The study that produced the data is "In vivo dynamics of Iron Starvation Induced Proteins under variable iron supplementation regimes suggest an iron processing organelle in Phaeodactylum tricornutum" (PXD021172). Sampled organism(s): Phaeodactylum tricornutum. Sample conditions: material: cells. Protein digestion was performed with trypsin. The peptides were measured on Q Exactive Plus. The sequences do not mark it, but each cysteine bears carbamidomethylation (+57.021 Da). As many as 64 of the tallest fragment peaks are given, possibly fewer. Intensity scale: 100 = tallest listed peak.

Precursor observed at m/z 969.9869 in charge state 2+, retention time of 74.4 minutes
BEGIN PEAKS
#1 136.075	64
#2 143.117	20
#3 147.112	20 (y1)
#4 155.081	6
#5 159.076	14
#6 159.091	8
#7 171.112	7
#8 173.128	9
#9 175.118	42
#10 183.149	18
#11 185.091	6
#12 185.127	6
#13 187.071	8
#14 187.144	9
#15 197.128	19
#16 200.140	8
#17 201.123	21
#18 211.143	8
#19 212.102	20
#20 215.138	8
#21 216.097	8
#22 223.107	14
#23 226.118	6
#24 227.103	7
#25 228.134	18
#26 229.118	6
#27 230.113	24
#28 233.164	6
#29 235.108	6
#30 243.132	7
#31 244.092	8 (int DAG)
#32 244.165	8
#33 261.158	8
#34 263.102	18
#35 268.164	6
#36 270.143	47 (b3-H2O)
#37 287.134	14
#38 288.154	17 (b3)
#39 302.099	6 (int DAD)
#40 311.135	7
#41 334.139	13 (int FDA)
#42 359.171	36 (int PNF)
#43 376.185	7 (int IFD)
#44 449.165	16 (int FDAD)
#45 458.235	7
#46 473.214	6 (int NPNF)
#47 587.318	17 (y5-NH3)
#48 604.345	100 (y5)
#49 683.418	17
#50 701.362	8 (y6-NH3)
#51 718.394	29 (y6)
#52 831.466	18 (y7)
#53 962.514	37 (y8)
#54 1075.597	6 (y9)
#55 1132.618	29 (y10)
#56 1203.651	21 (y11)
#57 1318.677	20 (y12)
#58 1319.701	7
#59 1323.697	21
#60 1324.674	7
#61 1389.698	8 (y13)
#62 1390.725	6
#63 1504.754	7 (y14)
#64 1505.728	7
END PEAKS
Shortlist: {"SSIFDADAGIMLNPNFVK": "very strong, 99%"}
Calculated monoisotopic mass: 1937.9557 Da | Mass error: +1.8 ppm | Matched intensity: 47% | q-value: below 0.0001 | Protein match: Glyceraldehyde-3-phosphate dehydrogenase (GapC1, Q9M7R4) | Organism: Phaeodactylum tricornutum | Observed mass: 1937.959 Da